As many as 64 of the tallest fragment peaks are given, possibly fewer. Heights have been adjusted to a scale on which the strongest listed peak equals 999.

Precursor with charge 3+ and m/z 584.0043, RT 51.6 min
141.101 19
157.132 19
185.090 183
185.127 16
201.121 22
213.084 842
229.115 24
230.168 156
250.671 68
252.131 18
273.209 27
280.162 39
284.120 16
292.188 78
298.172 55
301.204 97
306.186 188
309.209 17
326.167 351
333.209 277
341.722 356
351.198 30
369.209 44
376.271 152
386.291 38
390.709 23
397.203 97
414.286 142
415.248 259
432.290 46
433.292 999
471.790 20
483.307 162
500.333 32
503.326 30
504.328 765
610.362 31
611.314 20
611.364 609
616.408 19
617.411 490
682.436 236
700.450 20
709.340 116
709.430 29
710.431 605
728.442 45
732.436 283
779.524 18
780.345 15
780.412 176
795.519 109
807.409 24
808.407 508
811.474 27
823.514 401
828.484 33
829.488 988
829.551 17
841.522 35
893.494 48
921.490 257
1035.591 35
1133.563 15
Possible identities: {"[+229.1629]-AIS[+79.9663]QVIPDLAGK[+229.1629]": "99%"}
Modified residues: a TMT 6/10/11-plex tag on the N-terminus, phosphorylation on S3 and a TMT 6/10/11-plex tag on K12
Chemical formula: C70[13C]8H135N16[15N]2O24P
Error: +3.8 ppm
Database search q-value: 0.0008
Protein match: Glyceraldehyde-3-phosphate dehydrogenase (gap, O52631)
Protein positions: 215-226
Neutral mass: 1748.991 Da
Fragment ions:
141.101 19 ?
157.132 19 internal LA-CO
185.090 183 internal PD-CO
185.127 16 internal LA
201.121 22 internal DL-CO
213.084 842 internal PD
229.115 24 internal DL
230.168 156 tag ion
250.671 68 ?
252.131 18 ?
273.209 27 a1
280.162 39 ?
284.120 16 ?
292.188 78 ?
298.172 55 ?
301.204 97 b1
306.186 188 ?
309.209 17 y4 2+
326.167 351 internal IPD
333.209 277 ?
341.722 356 ?
351.198 30 ?
369.209 44 ?
376.271 152 y1
386.291 38 a2
390.709 23 ?
397.203 97 internal PDLA
414.286 142 b2
415.248 259 y6 2+
432.290 46 ?
433.292 999 y2
471.790 20 y7 2+
483.307 162 b3-H3PO4
500.333 32 ?
503.326 30 ?
504.328 765 y3
610.362 31 ?
611.314 20 ?
611.364 609 b4-H3PO4
616.408 19 ?
617.411 490 y4
682.436 236 ?
700.450 20 ?
709.340 116 b4
709.430 29 ?
710.431 605 b5-H3PO4
728.442 45 ?
732.436 283 y5
779.524 18 ?
780.345 15 ?
780.412 176 a5
795.519 109 ?
807.409 24 ?
808.407 508 b5
811.474 27 y6-H2O
823.514 401 b6-H3PO4
828.484 33 ?
829.488 988 y6
829.551 17 ?
841.522 35 ?
893.494 48 a6
921.490 257 b6
1035.591 35 b8-H3PO4
1133.563 15 b8

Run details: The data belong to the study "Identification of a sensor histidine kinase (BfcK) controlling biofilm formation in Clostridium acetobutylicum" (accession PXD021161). Species: Clostridium acetobutylicum. The sample: medium: P2 fermentation medium. The proteins underwent trypsin digestion. Acquired on Q Exactive with HCD.